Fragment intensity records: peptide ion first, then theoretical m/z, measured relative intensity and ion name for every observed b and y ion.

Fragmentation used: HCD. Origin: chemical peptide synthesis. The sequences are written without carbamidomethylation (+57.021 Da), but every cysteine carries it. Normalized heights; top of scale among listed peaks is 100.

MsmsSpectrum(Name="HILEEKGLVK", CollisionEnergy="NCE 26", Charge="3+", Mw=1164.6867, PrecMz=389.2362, msms=[(147.113,87,"y(1)"),(246.181,28,"y(2)"),(251.150,90,"b(2)"),(272.694,23,"y(5)++"),(337.216,41,"y(6)++"),(364.234,36,"b(3)"),(404.222,14,"b(7)++"),(416.287,100,"y(4)"),(458.279,38,"y(8)++"),(460.764,56,"b(8)++"),(493.277,76,"b(4)"),(510.298,22,"b(9)++"),(514.821,24,"y(9)++"),(544.382,23,"y(5)"),(622.320,43,"b(5)"),(673.424,11,"y(6)"),(750.414,12,"b(6)"),(802.467,15,"y(7)"),(920.520,11,"b(8)")])

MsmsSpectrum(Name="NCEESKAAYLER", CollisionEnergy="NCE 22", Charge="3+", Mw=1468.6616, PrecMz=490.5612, msms=[(175.119,8,"y(1)"),(275.081,27,"b(2)"),(290.658,10,"y(4)++"),(304.162,10,"y(2)"),(404.123,5,"b(3)"),(410.169,8,"b(7)++"),(417.246,27,"y(3)"),(445.687,10,"b(8)++"),(469.259,20,"y(8)++"),(533.166,8,"b(4)"),(533.780,45,"y(9)++"),(580.309,48,"y(4)"),(598.301,100,"y(10)++"),(651.346,15,"y(5)"),(678.317,27,"y(11)++"),(722.383,12,"y(6)"),(890.367,5,"b(8)")])

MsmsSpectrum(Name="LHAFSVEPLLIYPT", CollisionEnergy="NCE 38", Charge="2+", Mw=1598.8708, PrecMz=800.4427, msms=[(120.066,1,"y(1)"),(217.118,100,"y(2)"),(251.150,18,"b(2)"),(322.187,22,"b(3)"),(380.182,11,"y(3)"),(392.703,3,"b(7)++"),(441.229,9,"b(8)++"),(469.256,7,"b(4)"),(655.356,12,"b(6)"),(784.399,41,"b(7)"),(881.452,4,"b(8)"),(994.536,21,"b(9)"),(1107.620,11,"b(10)"),(1220.704,2,"b(11)")])

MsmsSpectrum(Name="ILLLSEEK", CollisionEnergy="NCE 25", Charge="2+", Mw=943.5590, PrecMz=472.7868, msms=[(147.113,2,"y(1)"),(227.175,55,"b(2)"),(276.155,4,"y(2)"),(340.259,11,"b(3)"),(359.703,4,"y(6)++"),(405.198,2,"y(3)"),(416.245,2,"y(7)++"),(492.230,19,"y(4)"),(605.314,29,"y(5)"),(718.398,100,"y(6)"),(831.482,19,"y(7)")])

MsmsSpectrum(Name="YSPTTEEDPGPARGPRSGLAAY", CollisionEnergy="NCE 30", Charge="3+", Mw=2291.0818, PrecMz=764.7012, msms=[(182.081,4,"y(1)"),(251.103,7,"b(2)"),(253.118,1,"y(2)"),(685.370,100,"y(14)++"),(742.884,2,"y(15)++"),(807.405,4,"y(16)++"),(871.926,5,"y(17)++"),(922.450,14,"y(18)++"),(972.974,10,"y(19)++"),(1021.500,12,"y(20)++"),(1065.016,2,"y(21)++")])

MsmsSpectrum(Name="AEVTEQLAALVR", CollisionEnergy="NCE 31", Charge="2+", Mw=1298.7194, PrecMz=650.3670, msms=[(175.119,74,"y(1)"),(201.087,100,"b(2)"),(274.187,15,"y(2)"),(300.155,18,"b(3)"),(387.271,20,"y(3)"),(401.203,10,"b(4)"),(458.309,29,"y(4)"),(529.346,67,"y(5)"),(642.430,47,"y(6)"),(658.304,4,"b(6)"),(770.488,70,"y(7)"),(899.531,58,"y(8)"),(1000.579,100,"y(9)"),(1099.647,28,"y(10)")])

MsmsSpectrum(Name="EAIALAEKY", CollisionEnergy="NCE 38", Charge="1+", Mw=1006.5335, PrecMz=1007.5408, msms=[(182.081,1,"y(1)"),(201.087,98,"b(2)"),(310.176,31,"y(2)"),(314.171,100,"b(3)"),(385.208,68,"b(4)"),(439.219,5,"y(3)"),(498.292,6,"b(5)"),(510.256,6,"y(4)"),(569.329,2,"b(6)"),(623.340,3,"y(5)"),(694.377,2,"y(6)")])